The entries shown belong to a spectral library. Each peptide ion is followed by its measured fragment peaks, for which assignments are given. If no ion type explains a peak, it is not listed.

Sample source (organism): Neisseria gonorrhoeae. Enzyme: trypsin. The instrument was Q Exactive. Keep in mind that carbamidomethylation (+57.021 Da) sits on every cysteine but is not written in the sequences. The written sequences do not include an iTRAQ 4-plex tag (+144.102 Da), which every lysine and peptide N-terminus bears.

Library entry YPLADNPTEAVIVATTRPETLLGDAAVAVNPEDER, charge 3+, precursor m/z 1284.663
<pre>
145.109 | 96 = whole tag
175.119 | 40 = y1
183.150 | 25 = internal-PL-CO
211.143 | 21 = internal-PL
280.178 | 42 = a1
282.181 | 12 = internal-PLA
304.161 | 196 = y2
308.173 | 132 = b1
397.208 | 38 = internal-PLAD
399.187 | 11 = internal-PTEA
419.188 | 17 = y3
490.316 | 13 = a3
511.252 | 28 = internal-PLADN
518.310 | 84 = b3
589.347 | 39 = b4
628.254 | 21 = y5-NH3
645.281 | 36 = y5
704.374 | 93 = b5
742.295 | 15 = y6-NH3
759.325 | 21 = y6
818.416 | 81 = b6
929.438 | 16 = y8
1028.508 | 11 = y9
1170.575 | 217 = y11
1269.172 | 35 = y24++
1318.696 | 27 = y25++
1568.805 | 12 = y15
1764.396 | 17 = y34-NH3++
2325.178 | 38 = y22
2424.233 | 41 = y23
2707.418 | 75 = y26
2836.470 | 22 = y27
3034.574 | 546 = y29
3131.609 | 42 = y30-NH3
3148.617 | 539 = y30
3263.639 | 223 = y31
3334.689 | 127 = y32
3544.814 | 929 = y34
3851.980 | 999 = prec
</pre>
P(correct): 99%